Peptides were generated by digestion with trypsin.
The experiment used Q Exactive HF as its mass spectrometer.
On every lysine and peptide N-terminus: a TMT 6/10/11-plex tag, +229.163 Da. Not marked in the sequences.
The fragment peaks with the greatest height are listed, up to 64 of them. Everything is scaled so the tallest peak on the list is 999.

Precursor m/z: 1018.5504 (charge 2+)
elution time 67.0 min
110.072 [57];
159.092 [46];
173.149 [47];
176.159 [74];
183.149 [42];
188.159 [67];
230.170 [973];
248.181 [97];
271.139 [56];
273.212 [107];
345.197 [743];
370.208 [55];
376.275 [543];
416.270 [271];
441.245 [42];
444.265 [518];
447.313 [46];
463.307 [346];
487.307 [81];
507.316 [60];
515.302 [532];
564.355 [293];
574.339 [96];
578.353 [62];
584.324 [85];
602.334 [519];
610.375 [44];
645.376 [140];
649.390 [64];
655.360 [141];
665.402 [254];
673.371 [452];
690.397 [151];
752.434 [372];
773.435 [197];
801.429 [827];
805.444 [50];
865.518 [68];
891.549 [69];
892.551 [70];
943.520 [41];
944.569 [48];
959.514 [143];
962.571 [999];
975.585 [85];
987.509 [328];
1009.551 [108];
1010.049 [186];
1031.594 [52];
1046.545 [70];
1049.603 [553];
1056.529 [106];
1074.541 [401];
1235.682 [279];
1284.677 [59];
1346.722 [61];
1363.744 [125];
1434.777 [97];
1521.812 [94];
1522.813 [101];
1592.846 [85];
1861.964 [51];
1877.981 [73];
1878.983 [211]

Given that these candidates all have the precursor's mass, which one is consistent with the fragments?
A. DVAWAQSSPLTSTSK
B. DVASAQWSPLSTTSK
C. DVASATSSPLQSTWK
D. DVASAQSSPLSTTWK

Option: B; peptide: DVASAQWSPLSTTSK. Number of matched b and y ions: 15 for A, 22 for B, 10 for C and 12 for D.

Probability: 99%
Fragment annotation: 159.09 is W immonium | 230.17 is tag ion | 345.20 is b1+ | 376.28 is y1+ | 416.27 is a2+ | 444.27 is b2+ | 463.31 is y2+ | 487.31 is a3+ | 515.30 is b3+ | 564.36 is y3+ | 574.34 is a4+ | 584.32 is b4-H2O+ | 602.33 is b4+ | 645.38 is a5+ | 655.36 is b5-H2O+ | 665.40 is y4+ | 673.37 is b5+ | 752.43 is y5+ | 773.44 is a6+ | 801.43 is b6+ | 865.52 is y6+ | 944.57 is y7-H2O+ | 959.51 is a7+ | 962.57 is y7+ | 987.51 is b7+ | 1009.55 is precursor-H2O++ | 1010.05 is precursor-NH3++ | 1031.59 is y8-H2O+ | 1046.55 is a8+ | 1049.60 is y8+ | 1056.53 is b8-H2O+ | 1074.54 is b8+ | 1235.68 is y9+ | 1284.68 is b10+ | 1346.72 is y10-NH3+ | 1363.74 is y10+ | 1434.78 is y11+ | 1521.81 is y12+ | 1522.81 is y12+ 13C | 1592.85 is y13+